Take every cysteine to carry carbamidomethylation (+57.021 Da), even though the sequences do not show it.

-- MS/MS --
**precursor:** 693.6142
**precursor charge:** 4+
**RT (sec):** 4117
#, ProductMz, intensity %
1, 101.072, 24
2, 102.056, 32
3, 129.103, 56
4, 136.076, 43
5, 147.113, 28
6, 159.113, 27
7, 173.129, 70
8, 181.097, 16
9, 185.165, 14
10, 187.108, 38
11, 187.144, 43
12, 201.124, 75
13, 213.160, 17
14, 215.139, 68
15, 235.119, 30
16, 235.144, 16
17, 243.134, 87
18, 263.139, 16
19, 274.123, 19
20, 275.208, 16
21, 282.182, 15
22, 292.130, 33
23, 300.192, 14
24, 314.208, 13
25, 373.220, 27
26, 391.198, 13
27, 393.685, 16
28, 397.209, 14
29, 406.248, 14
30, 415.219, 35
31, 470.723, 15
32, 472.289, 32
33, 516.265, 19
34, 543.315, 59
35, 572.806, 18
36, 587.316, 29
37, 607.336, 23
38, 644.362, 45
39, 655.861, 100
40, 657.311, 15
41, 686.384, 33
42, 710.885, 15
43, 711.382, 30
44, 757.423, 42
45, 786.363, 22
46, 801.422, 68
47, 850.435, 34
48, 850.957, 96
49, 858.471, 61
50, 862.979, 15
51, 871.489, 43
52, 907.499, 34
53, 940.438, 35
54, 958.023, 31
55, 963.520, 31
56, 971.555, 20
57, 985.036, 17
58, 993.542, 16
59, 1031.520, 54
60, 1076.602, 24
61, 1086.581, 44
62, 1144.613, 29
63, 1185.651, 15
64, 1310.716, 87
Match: VSLDNQEATIVYQPHLISVEEMKK
Confidence: 0.99
Calculated mass: 2770.4211 Da
Mass error: +2.4 ppm
Matched intensity: 66%
Bond coverage: 16 of 23
From protein: Copper-transporting ATPase 1 (ATP7A, Q04656)
Location: 204-227
Observed mass: 2770.428 Da
Annotated peaks: 655.86 [y11++], 850.96 [y14++], 1310.72 [y11], 201.12 [int. SL], 173.13 [int. SL-CO], 215.14 [int. TI], 801.42 [y13++], 129.10 [y1-H2O], 136.08 [immonium Y], 187.14 [int. TI-CO], 187.11 [b2], 415.22 [b4], 940.44 [b9-H2O], 907.50 [y15++], 850.44 [y7], 292.13 [int. YQ], 102.06 [immonium E], 958.02 [y16++], 963.52 [y8], 235.12 [int. PH], 711.38 [y12-NH3++], 147.11 [y1], 159.11 [a2], 101.07 [immonium Q], 1076.60 [y9], 607.34 [y10++], 786.36 [b7], 213.16 [int. IV], 985.04 [y17-NH3++], 275.21 [y2], 993.54 [y17++], 263.14 [int. VY], 235.14 [int. VY-CO], 710.89 [y12-H2O++], 282.18 [b3-H2O], 397.21 [b4-H2O], 300.19 [b3], 406.25 [y3], 185.17 [int. IV-CO], 391.20 [int. VYQ], 314.21 [int. TIV]

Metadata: The specimen is from Homo sapiens. Conditions of this sample: material: bladder tissue; method: LC-MS/MS, Q Exactive HF. The proteins underwent trypsin digestion. Tandem mass spectra were obtained by HCD.